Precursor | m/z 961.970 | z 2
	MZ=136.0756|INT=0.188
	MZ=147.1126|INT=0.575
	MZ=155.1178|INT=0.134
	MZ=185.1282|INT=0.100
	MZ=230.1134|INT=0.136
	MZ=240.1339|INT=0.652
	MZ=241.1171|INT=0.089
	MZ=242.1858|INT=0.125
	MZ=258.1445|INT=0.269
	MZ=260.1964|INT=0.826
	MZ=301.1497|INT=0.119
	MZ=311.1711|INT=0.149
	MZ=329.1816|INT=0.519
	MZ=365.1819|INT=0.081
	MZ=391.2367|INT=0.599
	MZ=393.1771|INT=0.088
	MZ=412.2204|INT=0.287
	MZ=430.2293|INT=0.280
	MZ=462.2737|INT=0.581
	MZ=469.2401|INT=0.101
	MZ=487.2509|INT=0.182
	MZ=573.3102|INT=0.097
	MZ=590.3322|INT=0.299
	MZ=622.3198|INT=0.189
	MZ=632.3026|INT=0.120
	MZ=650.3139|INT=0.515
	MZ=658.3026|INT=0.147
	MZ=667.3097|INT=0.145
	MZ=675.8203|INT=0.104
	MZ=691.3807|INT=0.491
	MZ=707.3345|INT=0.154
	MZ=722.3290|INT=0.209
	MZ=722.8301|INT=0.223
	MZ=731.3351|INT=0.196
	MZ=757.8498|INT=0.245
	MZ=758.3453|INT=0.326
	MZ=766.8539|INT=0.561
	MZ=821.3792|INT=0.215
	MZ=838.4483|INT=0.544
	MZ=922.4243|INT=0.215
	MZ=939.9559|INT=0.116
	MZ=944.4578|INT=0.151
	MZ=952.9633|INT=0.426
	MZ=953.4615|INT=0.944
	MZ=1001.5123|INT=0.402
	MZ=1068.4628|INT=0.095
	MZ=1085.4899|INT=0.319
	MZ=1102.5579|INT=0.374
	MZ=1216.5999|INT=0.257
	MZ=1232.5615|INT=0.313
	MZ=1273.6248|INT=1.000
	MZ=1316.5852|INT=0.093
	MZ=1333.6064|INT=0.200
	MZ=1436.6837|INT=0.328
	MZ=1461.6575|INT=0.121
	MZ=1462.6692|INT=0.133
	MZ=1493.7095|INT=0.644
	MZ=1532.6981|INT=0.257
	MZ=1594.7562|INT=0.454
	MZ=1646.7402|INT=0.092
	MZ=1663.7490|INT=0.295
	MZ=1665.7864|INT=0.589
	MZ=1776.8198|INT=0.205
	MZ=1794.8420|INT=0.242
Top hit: KEATGYGNTYFTQAMLK (almost certain)
Formula: C86H131N21O27S
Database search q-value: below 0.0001
Neutral mass: 1921.925 Da
Explained peaks:
- 147.1126: y1
- 260.1964: y2
- 391.2367: y3
- 462.2737: y4
- 590.3322: y5
- 691.3807: y6
- 838.4483: y7
- 1001.5123: y8
- 1102.5579: y9
- 1216.5999: y10
- 1273.6248: y11
- 1436.6837: y12
- 1493.7095: y13
- 1594.7562: y14
- 1665.7864: y15
- 1794.8420: y16
- 258.1445: b2
- 329.1816: b3
- 430.2293: b4
- 487.2509: b5
- 650.3139: b6
- 707.3345: b7
- 821.3792: b8
- 922.4243: b9
- 1085.4899: b10
- 1232.5615: b11
- 1333.6064: b12
- 667.3097: b12 2+
- 1461.6575: b13
- 731.3351: b13 2+
- 1532.6981: b14
- 766.8539: b14 2+
- 1663.7490: b15
- 1776.8198: b16
- 242.1858: y2-H2O
- 573.3102: y5-NH3
- 240.1339: b2-H2O
- 241.1171: b2-NH3
- 311.1711: b3-H2O
- 412.2204: b4-H2O
- 469.2401: b5-H2O
- 632.3026: b6-H2O
- 1068.4628: b10-NH3
- 1316.5852: b12-NH3
- 658.3026: b12-H2O 2+
- 722.3290: b13-H2O 2+
- 757.8498: b14-H2O 2+
- 758.3453: b14-NH3 2+
- 622.3198: a6
- 952.9633: p-H2O 2+
- 953.4615: p-NH3 2+
- 230.1134: TQ internal
- 301.1497: TQA internal
- 393.1771: ATGY internal
- 136.0756: immonium Y
- 722.8301: b13-H2O 2+ 13C
- 1462.6692: b13 13C

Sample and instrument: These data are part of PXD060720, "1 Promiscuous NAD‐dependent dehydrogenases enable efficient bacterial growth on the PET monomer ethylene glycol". Organism of origin: Paracoccus denitrificans SD1. Sample details: material: cells. Peptides were generated by digestion with trypsin. Instrument: Orbitrap Exploris 480, HCD.